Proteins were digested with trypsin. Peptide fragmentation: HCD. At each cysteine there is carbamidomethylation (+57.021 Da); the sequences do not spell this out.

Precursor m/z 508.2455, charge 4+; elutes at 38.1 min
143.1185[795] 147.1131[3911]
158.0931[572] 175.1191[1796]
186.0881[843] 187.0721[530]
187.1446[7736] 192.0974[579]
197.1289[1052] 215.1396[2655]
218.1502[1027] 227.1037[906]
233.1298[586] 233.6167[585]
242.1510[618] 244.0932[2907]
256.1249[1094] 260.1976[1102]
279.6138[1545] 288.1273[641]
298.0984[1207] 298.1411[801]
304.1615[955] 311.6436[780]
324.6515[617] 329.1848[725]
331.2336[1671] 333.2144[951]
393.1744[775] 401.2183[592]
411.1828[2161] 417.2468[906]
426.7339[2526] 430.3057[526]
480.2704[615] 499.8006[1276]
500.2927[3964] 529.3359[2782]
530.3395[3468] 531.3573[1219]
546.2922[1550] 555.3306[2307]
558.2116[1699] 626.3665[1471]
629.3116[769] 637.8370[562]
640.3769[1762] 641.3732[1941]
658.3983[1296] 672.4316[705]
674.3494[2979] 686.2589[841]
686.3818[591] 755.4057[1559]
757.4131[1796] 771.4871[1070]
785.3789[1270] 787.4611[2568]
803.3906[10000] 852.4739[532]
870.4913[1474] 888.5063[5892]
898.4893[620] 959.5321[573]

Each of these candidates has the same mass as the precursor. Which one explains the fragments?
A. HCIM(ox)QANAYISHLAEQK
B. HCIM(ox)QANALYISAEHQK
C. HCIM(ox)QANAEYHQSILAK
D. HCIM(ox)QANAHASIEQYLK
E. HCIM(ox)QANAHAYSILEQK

Candidate C: HCIM(ox)QANAEYHQSILAK.

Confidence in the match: 99%
Peaks accounted for:
- 147.1131: y1
- 218.1502: y2
- 331.2336: y3
- 531.3573: y5
- 959.5321: y8
- 480.2704: y8^2
- 298.0984: b2
- 411.1828: b3
- 558.2116: b4
- 279.6138: b4^2
- 393.1744: b3-18
Probable co-eluting peptide: KTDEIVALK (2+), giving y2 260.1976, y4 430.3057, y6 672.4316, b7 757.4131, y7 787.4611, b8 870.4913, y8 888.5063